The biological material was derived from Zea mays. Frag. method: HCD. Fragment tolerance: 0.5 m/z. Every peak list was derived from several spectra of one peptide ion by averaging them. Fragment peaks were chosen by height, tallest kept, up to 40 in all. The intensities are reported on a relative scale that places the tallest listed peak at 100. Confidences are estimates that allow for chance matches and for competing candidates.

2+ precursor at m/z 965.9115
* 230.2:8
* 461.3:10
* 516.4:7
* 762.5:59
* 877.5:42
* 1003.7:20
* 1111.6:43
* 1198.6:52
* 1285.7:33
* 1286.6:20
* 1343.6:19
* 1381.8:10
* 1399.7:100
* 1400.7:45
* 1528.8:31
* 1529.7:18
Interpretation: AAMEEGGSSYADLDDMLR
Est. probability: 90%
Alternative assignments: nothing close
PTMs: none
Monoisotopic mass: 1929.8084 Da
Intensity explained: 89%
Backbone bonds with an ion: 7 of 17
Order taken from the database: A1-E4, Y10-A11, L13-R18
Assigned peaks:
516.4	y(4)-H2O
762.5	y(6)
877.5	y(7)
1111.6	y(9)
1198.6	y(10)
1285.7	y(11)
1286.6	y(11) M+1
1381.8	y(13)-H2O
1399.7	y(13)
1400.7	y(13) M+1
1528.8	y(14)
1529.7	y(14) M+1